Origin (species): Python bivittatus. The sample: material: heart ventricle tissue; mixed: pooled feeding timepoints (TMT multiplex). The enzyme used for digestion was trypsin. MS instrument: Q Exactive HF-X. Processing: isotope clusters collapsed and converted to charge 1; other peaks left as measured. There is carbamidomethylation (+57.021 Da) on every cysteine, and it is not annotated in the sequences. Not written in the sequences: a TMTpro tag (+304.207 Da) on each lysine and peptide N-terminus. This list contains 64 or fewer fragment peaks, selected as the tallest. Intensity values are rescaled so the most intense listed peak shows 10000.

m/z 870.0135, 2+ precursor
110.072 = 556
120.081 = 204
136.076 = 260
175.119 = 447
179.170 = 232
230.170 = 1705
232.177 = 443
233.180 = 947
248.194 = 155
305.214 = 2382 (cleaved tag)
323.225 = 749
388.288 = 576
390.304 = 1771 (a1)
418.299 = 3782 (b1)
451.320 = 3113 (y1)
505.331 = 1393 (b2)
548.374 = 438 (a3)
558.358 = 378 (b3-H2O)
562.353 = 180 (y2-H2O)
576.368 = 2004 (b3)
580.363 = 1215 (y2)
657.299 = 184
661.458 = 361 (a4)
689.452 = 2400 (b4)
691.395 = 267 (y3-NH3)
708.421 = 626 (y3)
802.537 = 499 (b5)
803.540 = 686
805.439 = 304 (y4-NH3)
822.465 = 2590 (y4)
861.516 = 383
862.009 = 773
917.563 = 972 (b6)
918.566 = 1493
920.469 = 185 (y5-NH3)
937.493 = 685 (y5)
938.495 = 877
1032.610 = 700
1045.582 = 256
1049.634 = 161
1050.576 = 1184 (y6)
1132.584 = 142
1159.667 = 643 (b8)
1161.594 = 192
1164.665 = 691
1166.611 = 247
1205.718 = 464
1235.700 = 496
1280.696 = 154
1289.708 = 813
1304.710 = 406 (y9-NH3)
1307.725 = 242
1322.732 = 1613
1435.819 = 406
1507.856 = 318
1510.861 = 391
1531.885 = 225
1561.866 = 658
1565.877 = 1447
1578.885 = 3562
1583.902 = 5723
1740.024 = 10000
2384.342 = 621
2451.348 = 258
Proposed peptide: ISALLDNQEK, 99%
Formula: C64[13C]14H133N15[15N]4O24
Intensity explained: 41%
Bonds covered: 9 of 9
Source protein: Protein phosphatase 1 regulatory subunit (PPP1R12B, A0A9F5N2M2)
Species: Python bivittatus
Precursor neutral mass: 1738.012 Da
Residues the ladder does not order: none